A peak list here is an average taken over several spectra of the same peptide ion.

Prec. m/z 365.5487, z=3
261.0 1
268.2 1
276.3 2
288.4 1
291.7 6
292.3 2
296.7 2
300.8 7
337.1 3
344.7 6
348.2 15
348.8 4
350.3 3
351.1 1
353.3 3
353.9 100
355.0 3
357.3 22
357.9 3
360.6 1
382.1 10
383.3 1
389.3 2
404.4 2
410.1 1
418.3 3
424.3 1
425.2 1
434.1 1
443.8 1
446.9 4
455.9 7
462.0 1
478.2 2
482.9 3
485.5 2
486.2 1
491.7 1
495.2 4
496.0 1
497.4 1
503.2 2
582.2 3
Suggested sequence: GPLNLPNLTR (almost certain)
Mods: none
Formula: C48H83N15O14
Calculated monoisotopic mass: 1093.6244 Da
Matched intensity: 63%
Cleavages seen: 4 of 9
Protein match: Phosphopentomutase (deoB, P0A6K6)
Residues: 49-58
Organism: Escherichia coli
Residues the ladder does not order: G1-N4, L8-R10
Fragment ions: y3 = 389.3; y4 = 503.2; y6^2+ = 357.3; b4 = 382.1; b5 = 495.2; b7^2+ = 353.9; y6-H2O^2+ = 348.2; b4 isotope = 383.3

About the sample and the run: Taxonomy: Escherichia coli. How were the ions fragmented? By CID. Low-resolution MS/MS; allow 0.5 m/z on fragment masses.